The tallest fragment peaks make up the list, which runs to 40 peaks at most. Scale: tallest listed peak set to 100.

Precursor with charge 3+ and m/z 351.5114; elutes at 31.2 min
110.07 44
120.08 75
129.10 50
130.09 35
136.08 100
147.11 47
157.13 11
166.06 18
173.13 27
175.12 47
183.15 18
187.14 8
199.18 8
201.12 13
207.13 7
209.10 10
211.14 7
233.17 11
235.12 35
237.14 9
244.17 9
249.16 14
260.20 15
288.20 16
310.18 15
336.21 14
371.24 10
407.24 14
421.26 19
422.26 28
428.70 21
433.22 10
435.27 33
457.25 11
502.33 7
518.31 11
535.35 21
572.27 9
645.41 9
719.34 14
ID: VPHFN[Deamidated]FYK
Estimated confidence: 0.99
Mods: deamidation on N5
Formula: C53H69N11O12
Explained intensity: 53%
Stretches of unproven order: V1-P2
Annotation: {"136.08": "Imm-Y", "120.08": "Imm-F", "129.10": "y1-H2O", "147.11": "y1", "110.07": "Imm-H", "235.12": "internal PH", "130.09": "y1-NH3", "428.70": "y6²⁺", "310.18": "y2", "719.34": "y5", "457.25": "y3", "572.27": "y4", "207.13": "internal PH-CO"}

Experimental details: Digestion of the proteins employed trypsin. Dissociation method: HCD.